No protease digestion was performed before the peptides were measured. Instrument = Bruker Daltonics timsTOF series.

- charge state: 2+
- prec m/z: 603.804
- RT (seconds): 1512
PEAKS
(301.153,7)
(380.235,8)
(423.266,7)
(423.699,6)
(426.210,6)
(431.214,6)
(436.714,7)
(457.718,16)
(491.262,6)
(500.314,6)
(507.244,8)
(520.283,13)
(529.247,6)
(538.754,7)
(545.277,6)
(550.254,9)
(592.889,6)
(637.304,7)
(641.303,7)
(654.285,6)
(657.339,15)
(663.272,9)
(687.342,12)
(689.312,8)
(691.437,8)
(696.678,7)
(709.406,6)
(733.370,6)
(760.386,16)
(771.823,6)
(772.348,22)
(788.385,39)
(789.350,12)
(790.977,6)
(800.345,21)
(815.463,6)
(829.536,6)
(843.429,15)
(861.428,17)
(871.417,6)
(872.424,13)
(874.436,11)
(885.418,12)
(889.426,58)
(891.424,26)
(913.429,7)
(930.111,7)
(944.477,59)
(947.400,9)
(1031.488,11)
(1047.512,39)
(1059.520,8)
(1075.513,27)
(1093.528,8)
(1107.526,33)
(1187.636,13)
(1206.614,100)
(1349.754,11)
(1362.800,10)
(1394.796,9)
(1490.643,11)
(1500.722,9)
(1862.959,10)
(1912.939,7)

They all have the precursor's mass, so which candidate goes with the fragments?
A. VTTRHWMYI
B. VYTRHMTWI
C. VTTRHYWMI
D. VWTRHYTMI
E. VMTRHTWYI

Answer: B, VYTRHMTWI. Matched fragment ions of the b and y series: 3 for A, 10 for B, 3 for C, 4 for D and 2 for E.

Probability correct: 99%
Peak assignments: y4 550.254, y5 687.342, y6 843.429, y7 944.477, y8 1107.526, b4 520.283, b5 657.339, b6 788.385, b7 889.426, b8 1075.513, y8-H2O^2 545.277, b7-H2O 871.417, b7-NH3 872.424, b7-NH3^2 436.714, b8-H2O^2 529.247, a6 760.386, a7 861.428, a8 1047.512, p 1206.614